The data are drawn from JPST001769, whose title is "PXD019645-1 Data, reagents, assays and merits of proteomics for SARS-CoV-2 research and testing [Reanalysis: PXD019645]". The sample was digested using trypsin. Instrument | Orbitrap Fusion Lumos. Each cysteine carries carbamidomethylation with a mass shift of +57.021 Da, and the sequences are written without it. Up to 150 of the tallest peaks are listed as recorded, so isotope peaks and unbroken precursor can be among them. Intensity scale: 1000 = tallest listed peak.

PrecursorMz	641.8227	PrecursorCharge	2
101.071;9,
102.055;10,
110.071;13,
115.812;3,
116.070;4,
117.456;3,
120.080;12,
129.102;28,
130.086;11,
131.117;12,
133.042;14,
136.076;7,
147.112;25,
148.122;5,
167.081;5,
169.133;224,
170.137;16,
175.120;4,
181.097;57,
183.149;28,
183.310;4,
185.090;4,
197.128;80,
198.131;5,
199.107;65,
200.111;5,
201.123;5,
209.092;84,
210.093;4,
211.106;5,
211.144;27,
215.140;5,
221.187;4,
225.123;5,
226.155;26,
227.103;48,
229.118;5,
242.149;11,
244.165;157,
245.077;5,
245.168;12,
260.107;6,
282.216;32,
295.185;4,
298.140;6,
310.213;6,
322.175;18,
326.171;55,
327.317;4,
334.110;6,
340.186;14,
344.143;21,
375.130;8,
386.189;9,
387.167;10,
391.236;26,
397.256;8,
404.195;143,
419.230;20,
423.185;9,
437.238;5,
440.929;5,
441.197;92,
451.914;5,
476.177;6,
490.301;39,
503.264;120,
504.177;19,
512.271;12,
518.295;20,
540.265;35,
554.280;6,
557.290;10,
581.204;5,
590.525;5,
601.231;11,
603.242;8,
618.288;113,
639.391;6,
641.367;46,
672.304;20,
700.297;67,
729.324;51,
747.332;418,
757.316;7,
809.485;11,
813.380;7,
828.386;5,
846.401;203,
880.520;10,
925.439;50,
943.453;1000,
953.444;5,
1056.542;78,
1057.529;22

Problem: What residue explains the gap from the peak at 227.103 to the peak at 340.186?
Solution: The spacing comes out at 113.083. That corresponds to leucine or isoleucine (L/I), residue mass 113.084.

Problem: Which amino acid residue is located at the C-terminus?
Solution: Lysine (K).

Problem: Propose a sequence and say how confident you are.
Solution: EPLPVEDVCPK (confidence 0.99)

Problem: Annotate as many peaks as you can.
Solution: 102.055 a1; 129.102 y1-H2O; 130.086 y1-NH3; 133.042 imm C(cam); 147.112 y1; 169.133 int. PV-CO; 170.137 int. PV-CO isotope; 183.149 int. PL-CO; 197.128 int. PV; 198.131 int. PV isotope; 199.107 a2; 200.111 a2 isotope; 201.123 int. VE-CO; 209.092 b2-H2O; 210.093 b2-H2O isotope; 211.106 int. VE-H2O; 211.144 int. PL; 226.155 y2-H2O; 227.103 b2; 229.118 int. VE; 244.165 y2; 245.077 int. ED; 245.168 y2 isotope; 260.107 int. VC; 310.213 int. LPV; 322.175 b3-H2O; 326.171 int. PVE; 340.186 b3; 344.143 int. VED; 375.130 int. DVC; 387.167 y3-NH3; 404.195 y3; 419.230 b4-H2O; 437.238 b4; 441.197 int. PVED; 503.264 y4; 504.177 int. EDVC; 518.295 b5-H2O; 540.265 int. PVEDV; 618.288 y5; 700.297 int. PVEDVC; 729.324 y6-H2O; 747.332 y6; 828.386 y7-H2O; 846.401 y7; 925.439 y8-H2O; 943.453 y8; 1056.542 y9

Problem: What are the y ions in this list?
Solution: y1, y2, y3, y4, y5, y6, y7, y8 and y9.

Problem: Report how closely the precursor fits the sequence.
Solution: From the calculated m/z, 641.8210, an error of +2.6 ppm follows.

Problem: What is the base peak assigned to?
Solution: The peak at m/z 943.453 is assigned to y8, which represents the last 8 residues (PVEDVCPK), charge 1+.